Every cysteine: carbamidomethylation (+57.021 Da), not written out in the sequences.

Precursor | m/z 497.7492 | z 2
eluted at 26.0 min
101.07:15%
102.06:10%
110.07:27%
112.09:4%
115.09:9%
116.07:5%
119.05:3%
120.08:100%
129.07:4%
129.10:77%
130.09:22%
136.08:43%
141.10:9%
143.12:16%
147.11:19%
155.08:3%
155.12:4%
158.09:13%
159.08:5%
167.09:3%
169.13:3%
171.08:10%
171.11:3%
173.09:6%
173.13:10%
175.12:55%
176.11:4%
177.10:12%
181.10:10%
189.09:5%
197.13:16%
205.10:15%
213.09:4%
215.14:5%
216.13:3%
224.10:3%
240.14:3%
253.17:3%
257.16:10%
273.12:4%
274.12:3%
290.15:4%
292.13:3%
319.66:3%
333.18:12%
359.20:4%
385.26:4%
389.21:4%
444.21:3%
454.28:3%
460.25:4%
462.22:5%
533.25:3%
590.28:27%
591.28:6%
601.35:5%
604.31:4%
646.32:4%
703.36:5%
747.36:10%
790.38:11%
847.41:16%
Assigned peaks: 120.08 [immonium F]; 129.10 [y1-H2O]; 590.28 [y6]; 130.09 [y1-NH3]; 147.11 [y1]; 847.41 [y9]; 205.10 [b2]; 333.18 [y3]; 177.10 [a2]; 790.38 [y8]; 102.06 [immonium E]; 462.22 [y4]; 703.36 [y7]; 533.25 [y5]; 274.12 [b3-H2O]; 444.21 [y4-H2O]; 292.13 [b3]
Call: FGSIGAEGEK (probable)
Modified residues: none
Chemical formula: C43H67N11O16
Mass error: +7.2 ppm
Cleavages seen: 8 of 9

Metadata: Proteins were subjected to digestion with trypsin. The peptide ions were fragmented by HCD; the mass spectrometer was Q Exactive HF.